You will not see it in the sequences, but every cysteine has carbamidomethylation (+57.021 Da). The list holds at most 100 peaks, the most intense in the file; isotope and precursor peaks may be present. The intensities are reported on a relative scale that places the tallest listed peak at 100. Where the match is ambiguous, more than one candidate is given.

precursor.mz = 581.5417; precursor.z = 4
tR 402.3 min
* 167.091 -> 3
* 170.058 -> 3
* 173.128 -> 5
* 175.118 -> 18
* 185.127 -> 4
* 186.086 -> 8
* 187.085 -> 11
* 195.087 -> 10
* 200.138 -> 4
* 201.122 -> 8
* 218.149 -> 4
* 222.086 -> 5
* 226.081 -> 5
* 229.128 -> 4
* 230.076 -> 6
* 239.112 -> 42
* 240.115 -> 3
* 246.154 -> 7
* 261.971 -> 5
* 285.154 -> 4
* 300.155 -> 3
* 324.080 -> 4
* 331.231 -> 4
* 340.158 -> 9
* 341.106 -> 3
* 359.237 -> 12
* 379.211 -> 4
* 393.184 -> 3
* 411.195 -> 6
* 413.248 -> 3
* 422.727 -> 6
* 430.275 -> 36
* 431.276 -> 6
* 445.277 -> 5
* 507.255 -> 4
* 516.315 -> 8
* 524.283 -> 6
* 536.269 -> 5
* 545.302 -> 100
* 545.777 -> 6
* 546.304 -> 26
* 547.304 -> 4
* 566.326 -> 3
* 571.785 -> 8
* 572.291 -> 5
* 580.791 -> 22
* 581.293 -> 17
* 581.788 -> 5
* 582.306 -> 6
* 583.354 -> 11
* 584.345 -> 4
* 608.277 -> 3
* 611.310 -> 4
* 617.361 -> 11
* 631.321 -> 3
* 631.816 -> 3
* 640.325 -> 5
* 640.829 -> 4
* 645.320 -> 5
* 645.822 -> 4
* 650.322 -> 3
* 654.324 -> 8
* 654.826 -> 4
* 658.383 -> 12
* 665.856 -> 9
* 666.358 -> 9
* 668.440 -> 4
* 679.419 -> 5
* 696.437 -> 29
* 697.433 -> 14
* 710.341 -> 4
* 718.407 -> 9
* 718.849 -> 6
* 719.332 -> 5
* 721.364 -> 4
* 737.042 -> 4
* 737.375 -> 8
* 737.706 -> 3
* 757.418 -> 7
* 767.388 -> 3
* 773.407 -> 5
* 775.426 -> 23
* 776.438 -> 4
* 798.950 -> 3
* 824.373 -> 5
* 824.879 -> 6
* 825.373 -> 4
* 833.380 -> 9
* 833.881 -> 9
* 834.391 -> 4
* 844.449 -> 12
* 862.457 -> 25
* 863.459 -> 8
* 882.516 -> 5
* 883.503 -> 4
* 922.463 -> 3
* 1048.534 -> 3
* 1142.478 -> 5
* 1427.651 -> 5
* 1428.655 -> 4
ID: THTALSGVAHNAFENDIDALAR, very high
PTMs: none; Formula: C99H155N31O34; Mass error: +1.0 ppm; Matched intensity: 50%; Bonds covered: 14 of 21; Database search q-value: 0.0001; Protein: Propionyl-CoA carboxylase beta chain, mitochondrial (TRIADDRAFT_52211, B3RM28); Residues the ladder does not order: T1-H2, G7-F13
Peak identities:
m/z 175.12: y1
m/z 246.15: y2
m/z 359.24: y3
m/z 430.28: y4
m/z 545.30: y5
m/z 658.38: y6
m/z 773.41: y7
m/z 239.11: b2
m/z 340.16: b3
m/z 411.20: b4
m/z 524.28: b5
m/z 611.31: b6
m/z 654.32: b13++
m/z 718.85: b14++
m/z 833.38: b16++
m/z 229.13: y2-NH3
m/z 413.25: y4-NH3
m/z 393.18: b4-H2O
m/z 650.32: b7-H2O
m/z 536.27: b11-H2O++
m/z 571.79: b12-H2O++
m/z 645.32: b13-H2O++
m/z 824.37: b16-H2O++
m/z 173.13: int(LS-CO)
m/z 185.13: int(AL)
m/z 186.09: int(NA)
m/z 201.12: int(LS)
m/z 230.08: int(ND)
m/z 300.16: int(IDA)
m/z 240.12: b2 iso1
m/z 431.28: y4 iso1
m/z 546.30: y5 iso1
m/z 547.30: y5 iso2
m/z 572.29: b12-H2O++ iso1
m/z 645.82: b13-H2O++ iso1
m/z 654.83: b13++ iso1
m/z 824.88: b16-H2O++ iso1
m/z 825.37: b16-H2O++ iso2
m/z 833.88: b16++ iso1
Likely co-fragmented peptide: KNGLLGLWSGTTANLAK, charge 3, m/z 582.00; its peaks: y2 218.15, y3 331.23, y4 445.28, b6 583.35, y6 617.36, b7 696.44, y7 718.41, y8 775.43, y9 862.46, b8 882.52, y10 1048.53

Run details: The material is from Trichoplax sp. H2. The digest was prepared with trypsin. Which instrument and fragmentation? Q Exactive and HCD.